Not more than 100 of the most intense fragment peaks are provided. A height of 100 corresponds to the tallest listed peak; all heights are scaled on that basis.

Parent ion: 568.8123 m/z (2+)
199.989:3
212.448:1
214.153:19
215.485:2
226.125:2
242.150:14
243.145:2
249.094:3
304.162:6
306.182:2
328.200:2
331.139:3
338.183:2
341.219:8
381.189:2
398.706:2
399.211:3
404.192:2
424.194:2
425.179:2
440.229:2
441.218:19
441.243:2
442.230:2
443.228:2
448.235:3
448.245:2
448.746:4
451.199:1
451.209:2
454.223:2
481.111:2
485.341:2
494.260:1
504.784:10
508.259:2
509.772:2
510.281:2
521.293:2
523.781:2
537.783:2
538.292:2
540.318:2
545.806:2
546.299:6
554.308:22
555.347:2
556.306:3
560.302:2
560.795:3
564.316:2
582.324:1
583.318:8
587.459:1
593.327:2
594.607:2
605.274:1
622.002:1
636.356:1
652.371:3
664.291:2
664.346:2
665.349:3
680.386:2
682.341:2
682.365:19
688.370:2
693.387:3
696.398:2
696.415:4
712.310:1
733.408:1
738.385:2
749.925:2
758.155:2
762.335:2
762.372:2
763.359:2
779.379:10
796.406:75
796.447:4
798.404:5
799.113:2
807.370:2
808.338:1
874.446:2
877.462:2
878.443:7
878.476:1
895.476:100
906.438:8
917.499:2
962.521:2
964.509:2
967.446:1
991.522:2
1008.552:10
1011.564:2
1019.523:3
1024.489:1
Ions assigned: 304.16: y2; 441.22: y3; 554.31: y4; 682.37: y5; 796.41: y6; 398.71: y6++; 895.48: y7; 448.25: y7++; 1008.55: y8; 504.78: y8++; 242.15: b2; 341.22: b3; 583.32: b5; 696.40: b6; 962.52: b8; 424.19: y3-NH3; 664.35: y5-H2O; 665.35: y5-NH3; 779.38: y6-NH3; 877.46: y7-H2O; 878.44: y7-NH3; 991.52: y8-NH3; 214.15: a2; 560.30: precursor-NH3++
Ranked matches:
1. (cam)-ALVNQLHER - 0.85
Elemental formula: C48H81N17O15; Backbone bonds with an ion: 8 of 8; Neutral mass: 1135.610 Da; Stretches of unproven order: none

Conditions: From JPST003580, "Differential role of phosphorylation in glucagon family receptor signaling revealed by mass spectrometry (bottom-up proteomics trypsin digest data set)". Taxon: Homo sapiens. The study asks which C-terminal tail residues of glucagon-family class B1 GPCRs (GCGR, GIPR, GLP-1R) become phosphorylated after agonist stimulation. In this bottom-up dataset, HEK293-derived cells transiently expressing FLAG-tagged GCGR or GIPR were stimulated for 10 min with 1 µM native peptide agonist or DMSO vehicle. In a further GCGR experiment, cells were treated with a biotinylated agonist or antagonist and the receptor was enriched on streptavidin. Receptors were immunoprecipitated or enriched and digested with trypsin for phosphopeptide quantification. Recorded for this sample: strain: FreeStyle 293-F; material: cells; treatment: GIP (1-42); dose: 1 µM; time: 10 min. Digestion enzyme: trypsin.